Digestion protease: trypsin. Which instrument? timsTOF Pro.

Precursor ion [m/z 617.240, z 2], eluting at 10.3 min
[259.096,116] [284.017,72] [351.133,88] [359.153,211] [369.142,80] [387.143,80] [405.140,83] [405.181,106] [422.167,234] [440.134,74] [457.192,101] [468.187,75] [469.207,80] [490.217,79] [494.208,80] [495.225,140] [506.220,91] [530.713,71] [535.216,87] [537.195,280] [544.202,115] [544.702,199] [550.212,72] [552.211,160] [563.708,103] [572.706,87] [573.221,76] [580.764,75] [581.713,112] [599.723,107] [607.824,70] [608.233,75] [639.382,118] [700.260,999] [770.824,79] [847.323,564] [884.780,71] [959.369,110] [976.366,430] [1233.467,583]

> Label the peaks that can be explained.
ion	m/z
y3	422.167
y4	537.195
y5	700.260
y6	847.323
y7	976.366
y9(2+)	581.713
b4	387.143
y3-NH3	405.140
y8-H2O(2+)	544.202
y8-NH3(2+)	544.702
y9-H2O(2+)	572.706
b4-H2O	369.142
a4	359.153
prec-H2O(2+)	608.233
prec	1233.467

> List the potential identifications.
AGEEFYDC(+57.02)DK
Assignment confidence: 99%
Close rivals: none

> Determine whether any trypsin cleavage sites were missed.
It has none.

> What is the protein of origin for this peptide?
DNA mismatch repair protein MSH6 (MSH6, Q03834), residues 535 to 544.

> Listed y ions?
y3, y4, y5, y6, y7 and y9.